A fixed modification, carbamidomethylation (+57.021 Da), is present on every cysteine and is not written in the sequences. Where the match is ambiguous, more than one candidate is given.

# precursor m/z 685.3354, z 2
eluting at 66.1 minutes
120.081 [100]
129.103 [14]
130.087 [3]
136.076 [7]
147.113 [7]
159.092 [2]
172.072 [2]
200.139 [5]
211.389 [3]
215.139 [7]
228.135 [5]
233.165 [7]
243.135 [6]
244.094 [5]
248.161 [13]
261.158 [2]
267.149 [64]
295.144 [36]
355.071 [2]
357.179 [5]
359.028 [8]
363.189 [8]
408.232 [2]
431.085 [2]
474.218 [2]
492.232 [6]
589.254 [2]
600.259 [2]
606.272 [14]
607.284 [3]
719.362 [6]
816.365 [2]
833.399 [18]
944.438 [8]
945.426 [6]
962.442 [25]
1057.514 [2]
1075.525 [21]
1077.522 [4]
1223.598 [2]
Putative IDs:
1) FFIENLNEDTK, probability 0.99
Mods: none | Calculated mass: 1368.6561 Da | Bonds covered: 9 of 10 | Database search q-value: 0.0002 | Neutral mass: 1368.656 Da | Residues whose order the peaks leave open: none
Fragment matches:
120.08	immonium F
267.15	a2
295.14	b2
962.44	y8
1075.53	y9
833.40	y7
606.27	y5
129.10	y1-H2O
248.16	y2
944.44	y8-H2O
363.19	y3
215.14	IE-CO internal
233.17	FI-CO internal
147.11	y1
243.14	IE internal
719.36	y6
492.23	y4
228.14	NL internal
244.09	EN internal
357.18	IEN internal
200.14	NL-CO internal
130.09	y1-NH3
1057.51	y9-H2O
474.22	y4-H2O
408.23	b3
261.16	FI internal

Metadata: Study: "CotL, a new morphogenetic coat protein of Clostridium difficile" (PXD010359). Organism(s): Clostridioides difficile 630. Conditions of this sample: strain: 630; material: spores; extract: total spore proteins, urea 8 M. enzyme=trypsin. Instrument and fragmentation method: Q Exactive HF, HCD.